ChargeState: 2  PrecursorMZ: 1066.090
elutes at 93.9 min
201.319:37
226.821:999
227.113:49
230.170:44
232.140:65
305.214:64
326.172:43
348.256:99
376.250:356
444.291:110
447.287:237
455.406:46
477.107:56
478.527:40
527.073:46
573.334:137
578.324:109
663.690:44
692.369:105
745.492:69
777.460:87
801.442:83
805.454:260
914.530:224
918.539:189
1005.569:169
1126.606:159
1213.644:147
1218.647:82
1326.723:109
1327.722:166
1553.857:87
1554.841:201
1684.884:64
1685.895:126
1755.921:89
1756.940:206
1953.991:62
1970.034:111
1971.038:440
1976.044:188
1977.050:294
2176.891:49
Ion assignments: 232.140 = y2, 444.291 = y4, 573.334 = y5, 801.442 = y7, 914.530 = y8, 1126.606 = y10, 1213.644 = y11, 1326.723 = y12, 1553.857 = y15, 1684.884 = y16, 1755.921 = y17, 376.250 = b1, 447.287 = b2, 578.324 = b3, 692.369 = b5, 805.454 = b6, 918.539 = b7, 1005.569 = b8, 348.256 = a1, 777.460 = a6, 326.172 = int(PDI), 305.214 = intact tag, 1327.722 = y12 iso1, 1685.895 = y16 iso1
Best candidate: [+304.2071]-AAMGGLLSPDIVEEVLGR
ID confidence: near certain, 99%
Monoisotopic mass: 2130.1679 Da
Share of listed intensity explained: 52%
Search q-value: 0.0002
Protein match: Translation initiation factor IF-2 (infB, Q6MMS6)
Species: Bdellovibrio bacteriovorus
Neutral mass: 2130.165 Da

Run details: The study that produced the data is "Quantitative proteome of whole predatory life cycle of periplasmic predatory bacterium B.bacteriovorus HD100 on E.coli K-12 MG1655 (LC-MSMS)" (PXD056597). The analysed material came from Bdellovibrio bacteriovorus HD100. Sample details: strain: HD100 and K-12 MG1655; material: cell pellet; genotype: wild type; medium: Ca/HEPES buffer. Protease for the digest: trypsin. Measured on Orbitrap Fusion Lumos.